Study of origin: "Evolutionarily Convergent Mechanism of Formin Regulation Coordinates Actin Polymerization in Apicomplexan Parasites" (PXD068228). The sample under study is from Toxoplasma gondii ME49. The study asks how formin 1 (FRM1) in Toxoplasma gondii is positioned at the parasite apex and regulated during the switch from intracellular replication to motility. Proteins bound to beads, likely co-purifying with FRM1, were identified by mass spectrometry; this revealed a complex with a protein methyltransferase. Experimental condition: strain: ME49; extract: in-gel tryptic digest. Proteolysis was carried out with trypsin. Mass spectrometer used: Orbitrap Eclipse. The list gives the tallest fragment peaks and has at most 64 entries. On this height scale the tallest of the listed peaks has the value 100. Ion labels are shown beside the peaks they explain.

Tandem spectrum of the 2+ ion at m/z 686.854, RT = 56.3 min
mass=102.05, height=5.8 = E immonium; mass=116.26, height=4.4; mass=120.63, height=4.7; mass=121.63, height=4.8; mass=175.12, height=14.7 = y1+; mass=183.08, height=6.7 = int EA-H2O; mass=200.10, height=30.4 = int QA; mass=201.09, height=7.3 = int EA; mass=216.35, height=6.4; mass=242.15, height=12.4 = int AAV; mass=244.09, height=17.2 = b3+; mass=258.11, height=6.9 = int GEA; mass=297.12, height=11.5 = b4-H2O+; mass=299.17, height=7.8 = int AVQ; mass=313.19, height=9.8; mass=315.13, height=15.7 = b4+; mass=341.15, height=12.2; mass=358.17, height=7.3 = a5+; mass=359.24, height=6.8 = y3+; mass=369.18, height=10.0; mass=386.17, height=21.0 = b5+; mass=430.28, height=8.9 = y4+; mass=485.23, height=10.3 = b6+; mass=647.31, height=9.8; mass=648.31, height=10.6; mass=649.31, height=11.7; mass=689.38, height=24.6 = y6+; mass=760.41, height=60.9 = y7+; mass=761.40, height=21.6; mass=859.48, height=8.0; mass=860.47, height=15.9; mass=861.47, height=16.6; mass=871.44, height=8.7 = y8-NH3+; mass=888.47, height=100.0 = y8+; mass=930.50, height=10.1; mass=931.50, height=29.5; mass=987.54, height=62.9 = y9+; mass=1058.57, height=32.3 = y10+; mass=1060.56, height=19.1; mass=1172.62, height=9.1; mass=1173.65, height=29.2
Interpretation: GGEAAVQAC(cam)VAALR (confidence 99%)
Mods: carbamidomethylation on C9
Calculated monoisotopic mass: 1371.6929 Da
Source protein: FUSE-binding protein 2 / KH-type splicing regulatory protein (FUBP2, A0A125YI48)
Protein positions: 725-738
Protein's organism: Toxoplasma gondii
Measured neutral mass: 1371.693 Da
Order taken from the database: G1-E3, C9-V10, A12-L13